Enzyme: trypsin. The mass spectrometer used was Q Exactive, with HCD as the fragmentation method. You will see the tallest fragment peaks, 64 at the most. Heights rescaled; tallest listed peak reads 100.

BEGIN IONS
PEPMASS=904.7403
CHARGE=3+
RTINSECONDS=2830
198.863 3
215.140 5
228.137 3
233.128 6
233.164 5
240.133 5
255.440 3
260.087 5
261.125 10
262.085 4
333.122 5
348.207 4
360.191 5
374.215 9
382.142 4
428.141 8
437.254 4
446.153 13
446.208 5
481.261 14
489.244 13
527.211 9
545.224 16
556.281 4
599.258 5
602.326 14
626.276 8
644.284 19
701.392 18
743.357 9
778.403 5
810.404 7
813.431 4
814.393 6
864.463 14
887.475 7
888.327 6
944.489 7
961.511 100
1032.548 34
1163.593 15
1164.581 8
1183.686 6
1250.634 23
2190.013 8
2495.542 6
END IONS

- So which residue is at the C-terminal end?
  Arginine [R].

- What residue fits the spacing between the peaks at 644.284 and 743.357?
  The spacing comes out at 99.073. That corresponds to valine (V), residue mass 99.068.

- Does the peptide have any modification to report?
  Yes. Present: carbamidomethylation on C12.

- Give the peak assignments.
  228.137 (internal VAG), 233.128 (internal PY-CO), 260.087 (b(3)), 261.125 (internal PY), 333.122 (internal NMS), 360.191 (internal PYV), 374.215 (y(3)), 428.141 (b(5)-H2O), 446.153 (b(5)), 481.261 (y(8)^2), 489.244 (y(4)), 527.211 (b(6)-H2O), 545.224 (b(6)), 602.326 (y(5)), 626.276 (b(7)-H2O), 644.284 (b(7)), 701.392 (y(6)), 743.357 (b(8)), 814.393 (b(9)), 864.463 (y(7)), 944.489 (y(8)-NH3), 961.511 (y(8)), 1032.548 (y(9)), 1163.593 (y(10)), 1250.634 (y(11))

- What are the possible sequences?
  SGDADVVVAGGC(+57.02)ENMSMAPYVLDQAR
Conf.: near certain

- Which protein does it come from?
  Acetyl-CoA acetyltransferase (ANACAC_00256, B0M9N4, Anaerostipes caccae), residues 105 to 130.

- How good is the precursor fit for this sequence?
  The calculated m/z is 904.7403, so the error is 0.0 ppm.

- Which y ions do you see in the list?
  y3, y4, y5, y6, y7, y8, y9, y10 and y11.

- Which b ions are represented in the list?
  b3, b5, b6, b7, b8 and b9.